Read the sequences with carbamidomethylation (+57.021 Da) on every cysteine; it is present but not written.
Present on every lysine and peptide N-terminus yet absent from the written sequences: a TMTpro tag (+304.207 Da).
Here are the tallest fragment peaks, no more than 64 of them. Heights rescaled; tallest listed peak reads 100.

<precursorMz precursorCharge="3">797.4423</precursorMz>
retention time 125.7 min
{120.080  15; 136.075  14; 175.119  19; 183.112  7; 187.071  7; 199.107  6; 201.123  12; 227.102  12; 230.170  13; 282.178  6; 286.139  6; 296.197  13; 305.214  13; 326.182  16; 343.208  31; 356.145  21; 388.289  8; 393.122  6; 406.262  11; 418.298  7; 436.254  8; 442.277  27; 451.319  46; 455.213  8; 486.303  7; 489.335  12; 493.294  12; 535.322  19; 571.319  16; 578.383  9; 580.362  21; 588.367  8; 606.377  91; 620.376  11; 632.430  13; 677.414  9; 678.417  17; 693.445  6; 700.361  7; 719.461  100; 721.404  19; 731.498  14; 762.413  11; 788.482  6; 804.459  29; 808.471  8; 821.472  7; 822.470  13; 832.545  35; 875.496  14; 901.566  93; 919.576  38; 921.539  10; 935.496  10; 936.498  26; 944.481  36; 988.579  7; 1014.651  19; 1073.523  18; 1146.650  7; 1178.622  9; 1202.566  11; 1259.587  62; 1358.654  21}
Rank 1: TSLILSLVGEEFPEEVPAR, probability 0.99
Mods: only the fixed ones | Formula: C102[13C]7H177N23[15N]2O34 | Theoretical neutral mass: 2389.3065 Da | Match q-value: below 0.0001 | Order not shown by the fragments: F12-P13, P17-A18
Labelled peaks:
120.080  imm(F)
175.119  y1+
183.112  int(SL-H2O)
187.071  int(GE)
199.107  int(PE-CO)
201.123  int(SL)
227.102  int(PE)
286.139  int(VGE)
305.214  whole tag
326.182  y3-NH3+
343.208  y3+
356.145  int(PEE)
406.262  b1+
442.277  y4+
455.213  int(PEEV)
493.294  b2+
571.319  y5+
578.383  a3+
588.367  b3-H2O+
606.377  b3+
700.361  y6+
719.461  b4+
832.545  b5+
901.566  b6-H2O+
919.576  b6+
944.481  y8+
1014.651  b7-H2O+
1073.523  y9+
1202.566  y10+
1259.587  y11+
1358.654  y12+
Apparently also in the isolation window: ALMTTVCYSAIIFETPLR [z=3] - y4+ 486.303, b2+ 489.335, b3+ 620.376, y6+ 762.413, b5+ 822.470, y7+ 875.496, b6+ 921.539, y8+ 988.579, y10+ 1146.650

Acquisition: Source organism: Mus musculus. Recorded for this sample: material: chondrocytes; extract: total protein (unenriched); fraction: 09. The digesting enzyme was trypsin. Spectra were acquired on Orbitrap Fusion Lumos.